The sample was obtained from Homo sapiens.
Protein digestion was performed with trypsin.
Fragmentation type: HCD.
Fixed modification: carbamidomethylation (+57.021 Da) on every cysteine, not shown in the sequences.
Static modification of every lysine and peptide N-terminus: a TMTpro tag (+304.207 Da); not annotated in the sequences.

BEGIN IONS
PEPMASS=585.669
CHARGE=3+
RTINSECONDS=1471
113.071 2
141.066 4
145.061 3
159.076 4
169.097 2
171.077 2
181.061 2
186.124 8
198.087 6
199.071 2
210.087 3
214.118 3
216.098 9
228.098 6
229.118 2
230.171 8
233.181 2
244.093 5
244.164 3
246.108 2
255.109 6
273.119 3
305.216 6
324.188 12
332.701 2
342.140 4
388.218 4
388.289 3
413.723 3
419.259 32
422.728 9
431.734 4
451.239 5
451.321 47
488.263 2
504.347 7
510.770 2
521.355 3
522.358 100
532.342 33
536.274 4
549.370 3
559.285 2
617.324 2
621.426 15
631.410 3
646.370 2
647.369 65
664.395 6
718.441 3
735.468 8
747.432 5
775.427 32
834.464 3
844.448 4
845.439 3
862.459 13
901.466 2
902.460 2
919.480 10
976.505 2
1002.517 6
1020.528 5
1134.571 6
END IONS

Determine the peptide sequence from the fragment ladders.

The precursor, m/z 585.669 with charge state 3+, has neutral mass 1753.985 Da.

The y series is read from the C-terminus and starts from water plus a proton (19.018):
y1 451.321: +432.303 = K(+304.21)
y2 522.358: +71.037 = A
y3 621.426: +99.068 = V
y4 735.468: +114.042 = N
MH+ - last y ion: 1019.52 = unidentified residues

b ladder, starting at 1.007 for a proton, read from the N-terminus:
b1 419.259: +418.252 = N with the terminal +304.21
b2 532.342: +113.083 = L/I
b3 647.369: +115.027 = D
b4 775.427: +128.058 = Q
b5 862.459: +87.032 = S
b6 919.480: +57.021 = G
b7 1020.528: +101.048 = T
b8 1134.571: +114.043 = N
Beyond the last b ion, up to the whole peptide (MH+, less water): 602.41 = unidentified residues

The matched sequence, NLDQSGTNVAK, has a theoretical mass of 1753.982 Da. Telling L from I takes more than these masses.

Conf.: 0.99
Interpreted peaks: y2 = 522.36, b3 = 647.37, y1 = 451.32, b2 = 532.34, b1 = 419.26, b4 = 775.43, y3 = 621.43, b5 = 862.46, b6 = 919.48, QS internal = 216.10, NV-CO internal = 186.12, y4 = 735.47, a2 = 504.35, b7-H2O = 1002.52, QS-H2O internal = 198.09, cleaved tag = 305.22, SGT-H2O internal = 228.10, QSG-H2O internal = 255.11, b8 = 1134.57, a4 = 747.43, DQ internal = 244.09, b7 = 1020.53, GT internal = 159.08, b5-H2O = 844.45, GT-H2O internal = 141.07, a5 = 834.46, NV internal = 214.12, SG internal = 145.06, b5-NH3 = 845.44, y4-NH3 = 718.44, QSG internal = 273.12, b6-NH3 = 902.46, LD internal = 229.12, SGT internal = 246.11, b6-H2O = 901.47